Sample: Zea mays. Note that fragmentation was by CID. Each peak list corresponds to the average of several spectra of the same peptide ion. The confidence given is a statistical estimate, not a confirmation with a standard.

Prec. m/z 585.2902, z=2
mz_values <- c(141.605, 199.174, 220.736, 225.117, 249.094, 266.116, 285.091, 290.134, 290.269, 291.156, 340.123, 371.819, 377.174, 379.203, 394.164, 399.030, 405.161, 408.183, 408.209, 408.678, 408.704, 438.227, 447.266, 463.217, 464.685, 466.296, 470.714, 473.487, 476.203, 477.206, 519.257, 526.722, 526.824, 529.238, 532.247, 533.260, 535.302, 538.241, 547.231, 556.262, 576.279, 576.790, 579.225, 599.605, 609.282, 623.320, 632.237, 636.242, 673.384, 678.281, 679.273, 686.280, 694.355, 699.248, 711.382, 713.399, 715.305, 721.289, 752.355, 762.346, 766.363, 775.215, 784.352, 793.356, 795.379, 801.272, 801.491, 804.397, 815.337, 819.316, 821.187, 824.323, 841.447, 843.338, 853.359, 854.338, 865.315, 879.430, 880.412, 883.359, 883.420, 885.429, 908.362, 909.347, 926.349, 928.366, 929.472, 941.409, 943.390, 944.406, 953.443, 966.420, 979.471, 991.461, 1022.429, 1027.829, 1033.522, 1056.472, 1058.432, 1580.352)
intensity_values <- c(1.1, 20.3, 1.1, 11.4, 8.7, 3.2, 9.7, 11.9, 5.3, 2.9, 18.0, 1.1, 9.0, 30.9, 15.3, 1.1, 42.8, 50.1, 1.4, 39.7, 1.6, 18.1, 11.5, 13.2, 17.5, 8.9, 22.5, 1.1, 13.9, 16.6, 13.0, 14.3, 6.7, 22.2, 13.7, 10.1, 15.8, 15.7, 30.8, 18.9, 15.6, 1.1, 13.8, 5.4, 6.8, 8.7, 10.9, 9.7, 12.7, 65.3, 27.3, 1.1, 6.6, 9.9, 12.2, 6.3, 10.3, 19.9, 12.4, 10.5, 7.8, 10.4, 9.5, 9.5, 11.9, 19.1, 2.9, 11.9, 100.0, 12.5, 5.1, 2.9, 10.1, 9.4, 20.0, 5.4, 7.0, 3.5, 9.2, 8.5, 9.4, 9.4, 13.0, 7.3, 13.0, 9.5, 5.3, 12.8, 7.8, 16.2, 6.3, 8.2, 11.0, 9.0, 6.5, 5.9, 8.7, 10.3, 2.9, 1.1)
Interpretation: IIQHMAAN[Deamidated]DR 0.99
Mods: deamidation on N8; Formula: C48H80N16O16S; Theoretical neutral mass: 1168.5659 Da; Order not fixed by the main ion series: D9-R10
Fragment matches: 815.337 (y(7)), 678.281 (y(6)), 408.183 (y(7)²⁺), 405.161 (y(3)), 408.678 (y(7)²⁺ iso1), 379.203 (internal IQH), 547.231 (y(5)), 679.273 (y(6) iso1), 529.238 (y(5)-H2O), 199.174 (a(2)), 576.279 (prec-H2O²⁺), 476.203 (y(4)), 926.349 (y(8)-NH3), 290.134 (y(2)), 1056.472 (y(9)), 880.412 (b(8)), 623.320 (b(5)), 943.390 (y(8)), 694.355 (b(6)), 576.790 (prec-H2O²⁺ iso1)